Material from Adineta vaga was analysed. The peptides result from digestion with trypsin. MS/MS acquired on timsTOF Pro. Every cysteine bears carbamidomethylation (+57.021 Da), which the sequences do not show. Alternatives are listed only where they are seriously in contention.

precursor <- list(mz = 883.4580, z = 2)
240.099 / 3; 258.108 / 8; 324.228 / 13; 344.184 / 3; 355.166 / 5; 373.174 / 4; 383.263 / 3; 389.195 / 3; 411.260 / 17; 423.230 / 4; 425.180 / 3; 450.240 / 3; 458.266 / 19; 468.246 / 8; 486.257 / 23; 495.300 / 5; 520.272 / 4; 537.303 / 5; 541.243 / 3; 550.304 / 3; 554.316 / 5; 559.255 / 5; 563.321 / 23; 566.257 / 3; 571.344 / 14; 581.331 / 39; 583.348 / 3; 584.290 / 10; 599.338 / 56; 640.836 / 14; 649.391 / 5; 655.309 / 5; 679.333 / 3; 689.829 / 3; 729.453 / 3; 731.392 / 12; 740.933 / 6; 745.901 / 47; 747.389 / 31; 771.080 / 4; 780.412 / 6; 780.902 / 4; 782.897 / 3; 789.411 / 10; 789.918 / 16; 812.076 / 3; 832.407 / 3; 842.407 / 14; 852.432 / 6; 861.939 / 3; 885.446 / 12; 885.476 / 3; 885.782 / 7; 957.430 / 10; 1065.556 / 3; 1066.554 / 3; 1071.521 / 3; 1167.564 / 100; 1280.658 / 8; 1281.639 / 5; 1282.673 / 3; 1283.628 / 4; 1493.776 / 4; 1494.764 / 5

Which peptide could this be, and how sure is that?
STSPLLPLDYEEFVR, high

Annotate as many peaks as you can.
1167.564 y9, 599.338 b6, 745.901 y12++, 581.331 b6-H2O, 486.257 b5, 458.266 a5, 411.260 internal SPLL, 789.918 y13++ M+1, 571.344 a6, 640.836 y10++, 842.407 y6, 324.228 internal PLL, 789.411 y13++, 957.430 y7, 584.290 y9++, 468.246 b5-H2O, 1280.658 y10, 258.108 b3-H2O, 780.412 y13-H2O++, 649.391 internal PLLPLD, 355.166 b4-H2O, 373.174 b4, 780.902 y13-NH3++, 550.304 y4, 679.333 y5

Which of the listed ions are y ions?
y4, y5, y6, y7, y9, y10, y12 and y13.

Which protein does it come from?
Glycogen [starch] synthase (EDS130_LOCUS7501, A0A813WA29, Adineta ricciae), residues 495 to 509 (shared; other genes: 13).